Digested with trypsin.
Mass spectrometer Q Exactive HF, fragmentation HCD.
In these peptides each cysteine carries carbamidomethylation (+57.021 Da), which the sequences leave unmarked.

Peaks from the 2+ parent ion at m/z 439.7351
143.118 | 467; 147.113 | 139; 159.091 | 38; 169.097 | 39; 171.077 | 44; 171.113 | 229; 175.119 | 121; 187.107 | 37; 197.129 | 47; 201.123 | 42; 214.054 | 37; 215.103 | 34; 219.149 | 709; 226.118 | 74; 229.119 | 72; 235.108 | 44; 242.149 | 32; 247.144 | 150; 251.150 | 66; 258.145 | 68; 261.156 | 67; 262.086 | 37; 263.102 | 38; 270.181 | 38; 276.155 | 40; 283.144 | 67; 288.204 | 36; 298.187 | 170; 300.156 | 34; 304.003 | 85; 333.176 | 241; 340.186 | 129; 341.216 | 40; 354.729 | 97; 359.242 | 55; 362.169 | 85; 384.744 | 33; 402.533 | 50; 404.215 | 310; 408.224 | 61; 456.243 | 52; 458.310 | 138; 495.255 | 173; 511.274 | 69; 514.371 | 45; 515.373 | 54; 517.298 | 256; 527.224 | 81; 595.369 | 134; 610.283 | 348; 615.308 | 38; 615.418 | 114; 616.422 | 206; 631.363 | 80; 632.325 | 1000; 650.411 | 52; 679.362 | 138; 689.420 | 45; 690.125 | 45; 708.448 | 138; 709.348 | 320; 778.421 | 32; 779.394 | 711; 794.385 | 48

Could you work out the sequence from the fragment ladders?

For precursor m/z 439.7351 and charge 2+: neutral mass 877.456 Da.

Starting from water plus a proton (19.018), the y series reads from the C-terminus:
y1 147.113: +128.095 = K
y2 276.155: +129.042 = E
y3 333.176: +57.021 = G
y4 404.215: +71.039 = A
y5 517.298: +113.083 = L/I
y6 632.325: +115.027 = D
y7 779.394: +147.069 = F
Remainder from the last y ion to MH+: 99.07 = V

From a start of one proton (1.007), the b ions read from the N-terminal end:
b2 247.144: +246.137 = tentatively F + V, order unknown
b3 362.169: +115.025 = D

Assigned peptide VFDIAGEK, theoretical mass 877.455 Da. The steps do not tell L from I, so the letters chosen there are not shown by the ladders.

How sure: 99%
Explained peaks:
| m/z | ion |
|---|---|
| 147.113 | y1+ |
| 276.155 | y2+ |
| 333.176 | y3+ |
| 404.215 | y4+ |
| 517.298 | y5+ |
| 632.325 | y6+ |
| 779.394 | y7+ |
| 247.144 | b2+ |
| 362.169 | b3+ |
| 258.145 | y2-H2O+ |
| 615.308 | y6-NH3+ |
| 219.149 | a2+ |
| 201.123 | int(DI-CO) |
| 229.119 | int(DI) |
| 235.108 | int(FD-CO) |
| 242.149 | int(IAG) |
| 263.102 | int(FD) |
| 300.156 | int(DIA) |